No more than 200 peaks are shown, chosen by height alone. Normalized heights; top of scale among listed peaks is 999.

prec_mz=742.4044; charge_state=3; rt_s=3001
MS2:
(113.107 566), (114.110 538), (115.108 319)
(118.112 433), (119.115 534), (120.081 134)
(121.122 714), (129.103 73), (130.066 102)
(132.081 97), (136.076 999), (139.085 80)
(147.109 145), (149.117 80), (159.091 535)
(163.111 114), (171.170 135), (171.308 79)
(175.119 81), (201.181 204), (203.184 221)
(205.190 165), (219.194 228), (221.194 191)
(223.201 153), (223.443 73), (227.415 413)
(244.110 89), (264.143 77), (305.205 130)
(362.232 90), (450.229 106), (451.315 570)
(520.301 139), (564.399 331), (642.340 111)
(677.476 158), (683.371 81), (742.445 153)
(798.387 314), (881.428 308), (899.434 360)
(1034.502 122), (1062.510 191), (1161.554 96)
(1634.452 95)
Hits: {"[iTRAQ8plex]-GGTYDTYVGSGWLIK[iTRAQ8plex]": "99%"}
Mods: an iTRAQ 8-plex tag on the N-terminus and an iTRAQ 8-plex tag on K15
Formula: C89[13C]14H157N23[15N]2O29
Precursor mass error: -3.4 ppm
Backbone bonds with an ion: 10 of 14
Precursor neutral mass: 2224.191 Da
Residues the ladder does not order: G2-T3, G9-W12
Annotation:
| m/z | ion |
|---|---|
| 113.107 | reporter ion |
| 114.110 | reporter ion |
| 115.108 | reporter ion |
| 118.112 | reporter ion |
| 119.115 | reporter ion |
| 121.122 | reporter ion |
| 136.076 | Imm-Y |
| 159.091 | Imm-W |
| 362.232 | b1 |
| 451.315 | y1 |
| 520.301 | b3 |
| 564.399 | y2 |
| 677.476 | y3 |
| 683.371 | b4 |
| 798.387 | b5 |
| 881.428 | b6-H2O |
| 899.434 | b6 |
| 1034.502 | a7 |
| 1062.510 | b7 |
| 1161.554 | b8 |

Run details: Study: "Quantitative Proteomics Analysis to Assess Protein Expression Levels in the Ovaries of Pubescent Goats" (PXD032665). Species sampled: Capra hircus. Sample conditions: strain: Anhui white goat; material: ovary; itraq mix: prepubertal and pubertal ovaries. Peptides were generated by digestion with trypsin. Instrument: Q Exactive HF.